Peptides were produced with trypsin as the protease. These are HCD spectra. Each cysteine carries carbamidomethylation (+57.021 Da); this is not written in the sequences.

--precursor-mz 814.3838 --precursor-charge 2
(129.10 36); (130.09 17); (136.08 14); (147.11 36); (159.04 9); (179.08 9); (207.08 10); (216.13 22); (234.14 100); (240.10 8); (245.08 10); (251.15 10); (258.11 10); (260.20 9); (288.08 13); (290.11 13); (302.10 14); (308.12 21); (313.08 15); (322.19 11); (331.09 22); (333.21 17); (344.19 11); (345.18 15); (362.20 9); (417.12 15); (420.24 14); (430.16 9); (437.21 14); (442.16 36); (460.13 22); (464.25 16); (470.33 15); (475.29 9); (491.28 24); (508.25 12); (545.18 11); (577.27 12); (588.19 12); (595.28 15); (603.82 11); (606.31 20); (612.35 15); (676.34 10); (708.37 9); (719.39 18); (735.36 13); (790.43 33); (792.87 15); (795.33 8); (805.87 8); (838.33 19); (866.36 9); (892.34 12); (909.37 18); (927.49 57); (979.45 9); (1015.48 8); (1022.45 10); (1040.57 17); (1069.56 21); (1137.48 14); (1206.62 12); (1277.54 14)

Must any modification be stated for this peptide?
Yes, the peptide is modified: carbamylation on the N-terminus.

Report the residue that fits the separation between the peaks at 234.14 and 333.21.
For a gap of 99.07, the match is valine (V), with residue mass 99.07.

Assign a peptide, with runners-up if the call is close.
1) [Carbamyl]-DGDEQLHAIDASVSK (99%)

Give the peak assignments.
234.14 is y2, 927.49 is y9, 147.11 is y1, 129.10 is y1-H2O, 790.43 is y8, 491.28 is y5, 460.13 is b4, 216.13 is y2-H2O, 331.09 is b3, 606.31 is y6, 838.33 is b7, 909.37 is b8, 719.39 is y7, 333.21 is y3, 130.09 is y1-NH3, 1040.57 is y10, 464.25 is y9++, 313.08 is b3-H2O, 345.18 is int(ASVS), 420.24 is y4, 1277.54 is b12-H2O, 1137.48 is b10, 302.10 is int(GDE), 437.21 is int(HAID), 735.36 is y14++, 508.25 is int(EQLH), 588.19 is b5, 892.34 is b8-NH3, 322.19 is int(LHA), 245.08 is int(DE), 1022.45 is b9, 251.15 is int(LH), 258.11 is int(EQ), 159.04 is b1, 430.16 is int(GDEQ), 805.87 is precursor-NH3++, 240.10 is int(EQ-H2O)

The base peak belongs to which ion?
m/z 234.14 is assigned as y2, that is, the last 2 residues (SK), charge 1+.

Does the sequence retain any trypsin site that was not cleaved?
There are none.

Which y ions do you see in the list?
y1, y2, y3, y4, y5, y6, y7, y8, y9, y10 and y14.

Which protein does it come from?
T-cell receptor-associated transmembrane adapter 1 (TRAT1, Q6PIZ9), residues 135 to 149.